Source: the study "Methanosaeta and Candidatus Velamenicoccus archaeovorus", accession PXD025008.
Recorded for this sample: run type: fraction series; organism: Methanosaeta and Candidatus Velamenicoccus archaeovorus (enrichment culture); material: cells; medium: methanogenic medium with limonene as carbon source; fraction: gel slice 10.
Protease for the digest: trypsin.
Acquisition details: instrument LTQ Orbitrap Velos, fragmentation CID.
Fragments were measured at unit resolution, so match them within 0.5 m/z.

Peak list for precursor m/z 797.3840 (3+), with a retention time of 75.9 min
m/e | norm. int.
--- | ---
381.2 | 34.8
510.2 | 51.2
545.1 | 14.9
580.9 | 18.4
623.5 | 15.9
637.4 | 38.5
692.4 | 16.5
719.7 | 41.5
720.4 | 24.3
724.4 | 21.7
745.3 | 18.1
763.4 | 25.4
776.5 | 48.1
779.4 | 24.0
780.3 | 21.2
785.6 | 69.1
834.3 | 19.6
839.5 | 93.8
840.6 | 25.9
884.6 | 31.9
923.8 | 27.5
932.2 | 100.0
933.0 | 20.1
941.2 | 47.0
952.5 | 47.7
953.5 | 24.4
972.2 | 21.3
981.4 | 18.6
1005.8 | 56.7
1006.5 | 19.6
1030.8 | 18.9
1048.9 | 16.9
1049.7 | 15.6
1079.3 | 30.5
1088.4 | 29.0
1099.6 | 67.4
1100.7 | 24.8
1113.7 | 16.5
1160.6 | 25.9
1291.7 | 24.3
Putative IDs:
1. NTDVDFAAQESLFLDTLESFK (confidence 0.99)
Chemical formula: C107H160N24O38
Precursor error: -1.0 ppm
Intensity explained: 83%
Bond coverage: 14 of 20
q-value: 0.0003
Observed mass: 2389.130 Da
Order taken from the database: N1-T2, A8-L12, F20-K21
Fragment ions: 381.2 (y(3)) | 510.2 (y(4)) | 623.5 (y(5)) | 724.4 (y(6)) | 839.5 (y(7)) | 952.5 (y(8)) | 1099.6 (y(9)) | 923.8 (y(16)²⁺) | 981.4 (y(17)²⁺) | 1030.8 (y(18)²⁺) | 1088.4 (y(19)²⁺) | 545.1 (b(5)) | 692.4 (b(6)) | 763.4 (b(7)) | 1291.7 (b(12)) | 719.7 (b(13)²⁺) | 776.5 (b(14)²⁺) | 884.6 (b(16)²⁺) | 941.2 (b(17)²⁺) | 1005.8 (b(18)²⁺) | 1048.9 (b(19)²⁺) | 972.2 (y(17)-H2O²⁺) | 745.3 (b(7)-H2O) | 1160.6 (b(11)-H2O) | 580.9 (b(11)-H2O²⁺) | 637.4 (b(12)-H2O²⁺) | 932.2 (b(17)-H2O²⁺) | 1113.7 (b(20)-H2O²⁺) | 834.3 (b(15)²⁺ or b(8)) | 840.6 (y(7) iso1) | 953.5 (y(8) iso1) | 1100.7 (y(9) iso1)